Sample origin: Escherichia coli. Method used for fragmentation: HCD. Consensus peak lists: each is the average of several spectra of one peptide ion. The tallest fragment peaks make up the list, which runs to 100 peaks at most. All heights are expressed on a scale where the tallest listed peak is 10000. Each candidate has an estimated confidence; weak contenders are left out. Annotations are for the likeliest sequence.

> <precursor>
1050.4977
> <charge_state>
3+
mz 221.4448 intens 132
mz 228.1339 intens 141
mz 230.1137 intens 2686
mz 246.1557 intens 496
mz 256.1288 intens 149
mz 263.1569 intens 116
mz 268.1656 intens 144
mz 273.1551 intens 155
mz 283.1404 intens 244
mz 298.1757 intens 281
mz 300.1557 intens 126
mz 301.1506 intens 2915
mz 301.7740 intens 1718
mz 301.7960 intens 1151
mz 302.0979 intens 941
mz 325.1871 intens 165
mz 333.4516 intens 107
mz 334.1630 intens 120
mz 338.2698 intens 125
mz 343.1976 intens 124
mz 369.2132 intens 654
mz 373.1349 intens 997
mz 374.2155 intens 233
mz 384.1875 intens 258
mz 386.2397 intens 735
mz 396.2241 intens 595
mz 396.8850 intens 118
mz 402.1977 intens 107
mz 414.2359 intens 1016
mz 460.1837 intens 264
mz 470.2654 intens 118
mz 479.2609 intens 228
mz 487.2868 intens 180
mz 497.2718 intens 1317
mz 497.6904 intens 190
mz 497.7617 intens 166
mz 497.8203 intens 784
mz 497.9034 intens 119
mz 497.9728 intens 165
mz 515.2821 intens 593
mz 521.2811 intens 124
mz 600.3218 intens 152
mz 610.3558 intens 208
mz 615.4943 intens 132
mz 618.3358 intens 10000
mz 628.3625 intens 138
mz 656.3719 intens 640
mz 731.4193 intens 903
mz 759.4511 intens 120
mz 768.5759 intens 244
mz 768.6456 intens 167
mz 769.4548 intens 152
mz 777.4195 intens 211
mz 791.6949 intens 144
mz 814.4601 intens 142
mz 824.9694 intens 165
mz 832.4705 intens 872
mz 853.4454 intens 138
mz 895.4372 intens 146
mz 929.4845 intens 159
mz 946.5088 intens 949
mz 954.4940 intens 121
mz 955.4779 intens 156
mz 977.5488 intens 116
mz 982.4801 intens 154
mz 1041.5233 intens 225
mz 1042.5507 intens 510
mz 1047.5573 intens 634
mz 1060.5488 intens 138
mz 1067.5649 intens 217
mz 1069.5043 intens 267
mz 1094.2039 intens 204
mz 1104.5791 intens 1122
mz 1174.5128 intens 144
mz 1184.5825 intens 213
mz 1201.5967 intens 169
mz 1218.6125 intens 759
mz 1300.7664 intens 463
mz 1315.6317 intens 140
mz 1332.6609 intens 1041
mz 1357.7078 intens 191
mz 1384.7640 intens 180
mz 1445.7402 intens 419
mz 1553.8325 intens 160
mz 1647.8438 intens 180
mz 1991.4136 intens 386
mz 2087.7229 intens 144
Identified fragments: y2+ = 246.16; y3+ = 374.22; y4+ = 521.28; y5+ = 618.34; y6+ = 731.42; y7+ = 832.47; y8+ = 946.51; y9+ = 1047.56; y10+ = 1104.58; y11+ = 1218.61; y12+ = 1332.66; y13+ = 1445.74; y15+ = 1647.84; b3+ = 230.11; b4+ = 301.15; b5+ = 414.24; b6+ = 515.28; b7+ = 628.36; y7-H2O+ = 814.46; y8-NH3+ = 929.48; y11-NH3+ = 1201.60; y12-NH3+ = 1315.63; b4-H2O+ = 283.14; b5-H2O+ = 396.22; b6-H2O+ = 497.27; b7-H2O+ = 610.36; b10-H2O+ = 853.45; b11-H2O+ = 954.49; a4+ = 273.16; a5+ = 386.24; a6+ = 487.29; internal-LN = 228.13
Proposed sequence: TGAALTLDGATFS[+79.9663]SETTLNNGTNTIPFQAR
Estimated confidence: long shot, 35%
Other candidates: TGAALTLDGATFSS[+79.9663]ETTLNNGTNTIPFQAR [long shot, 35%]; TGAALTLDGAT[+79.9663]FSSETTLNNGTNTIPFQAR [long shot, 20%]; TGAALTLDGATFSSET[+79.9663]TLNNGTNTIPFQAR [long shot, 5%]
Protein: Type-1 fimbrial protein, A chain (fimA, P04128) | Taxon: Escherichia coli